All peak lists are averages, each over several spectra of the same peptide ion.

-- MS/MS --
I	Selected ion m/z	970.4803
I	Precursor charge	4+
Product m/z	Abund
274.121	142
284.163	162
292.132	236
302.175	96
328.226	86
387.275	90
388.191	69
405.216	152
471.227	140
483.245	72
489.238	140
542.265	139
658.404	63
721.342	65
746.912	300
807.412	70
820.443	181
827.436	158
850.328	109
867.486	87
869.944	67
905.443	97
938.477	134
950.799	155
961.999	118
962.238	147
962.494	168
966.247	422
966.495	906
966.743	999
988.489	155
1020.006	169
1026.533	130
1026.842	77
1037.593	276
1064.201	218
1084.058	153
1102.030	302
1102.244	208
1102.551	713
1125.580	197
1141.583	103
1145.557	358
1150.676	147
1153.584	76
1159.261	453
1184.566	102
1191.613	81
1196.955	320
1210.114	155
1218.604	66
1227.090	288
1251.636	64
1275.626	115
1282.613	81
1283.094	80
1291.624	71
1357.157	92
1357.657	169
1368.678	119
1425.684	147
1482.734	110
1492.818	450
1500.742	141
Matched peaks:
m/z 387.275: y3
m/z 388.191: b3
m/z 471.227: b4-H2O
m/z 489.238: b4
m/z 542.265: b5-H2O
m/z 658.404: y5
m/z 938.477: y16^2+
m/z 966.247: parent-NH3^4+
m/z 966.495: parent-NH3^4+ 13C
m/z 966.743: parent-NH3^4+ 13C2
m/z 1020.006: y17^2+
m/z 1084.058: y18^2+
m/z 1141.583: y19^2+
m/z 1210.114: y20^2+
Top hit: Q[-17.0265]YITALNIIHYM[+15.9949]HDKYSYEASLMALHDRDVIR (prob. 0.90)
Modified residues: cyclisation to pyroglutamate on Q1 and oxidation on M12; Molecular formula: C174H264N46O51S2; Calculated mass: 3877.8920 Da; Source protein: Formate acetyltransferase 1 (pflB, P09373); Residues whose order the peaks leave open: Q1-I3, A5-M12, S17-D27, R28-D29, V30-R32

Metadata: In terms of species, the sample is from Escherichia coli. Fragmentation type: HCD.